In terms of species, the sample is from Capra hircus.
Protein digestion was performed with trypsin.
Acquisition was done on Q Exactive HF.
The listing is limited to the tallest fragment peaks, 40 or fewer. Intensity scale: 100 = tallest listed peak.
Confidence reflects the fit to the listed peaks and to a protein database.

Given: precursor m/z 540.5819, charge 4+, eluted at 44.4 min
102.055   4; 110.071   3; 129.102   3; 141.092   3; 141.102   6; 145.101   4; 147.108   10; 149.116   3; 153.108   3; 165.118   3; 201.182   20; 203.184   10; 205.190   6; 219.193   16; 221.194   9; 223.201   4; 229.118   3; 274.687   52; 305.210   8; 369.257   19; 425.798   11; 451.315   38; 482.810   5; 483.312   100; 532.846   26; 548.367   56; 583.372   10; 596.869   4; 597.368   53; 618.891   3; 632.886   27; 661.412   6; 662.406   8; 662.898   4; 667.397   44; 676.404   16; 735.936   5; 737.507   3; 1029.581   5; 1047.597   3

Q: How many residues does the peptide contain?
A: 11 residues long.

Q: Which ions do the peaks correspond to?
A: 102.055: imm(E), 229.118: int LD, 274.687: y2++, 305.210: intact tag, 369.257: b1++, 425.798: b2++, 451.315: y1, 483.312: b3++, 532.846: b4++, 548.367: y2, 597.368: b5++, 632.886: b6++, 667.397: b7-H2O++, 676.404: b7++, 737.507: b1

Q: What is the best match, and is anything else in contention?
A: (+304.21)-K(+304.21)LDVEASFLPK(+304.21) - 0.99

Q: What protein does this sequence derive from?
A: Inter-alpha-trypsin inhibitor heavy chain H1 (A0A8C2SJM5), residues 203 to 213 (shared; other genes: 1).

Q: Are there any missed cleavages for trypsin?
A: The count is 1, after K1.

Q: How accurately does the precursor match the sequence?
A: The calculated m/z is 540.5855, so the error is -6.7 ppm.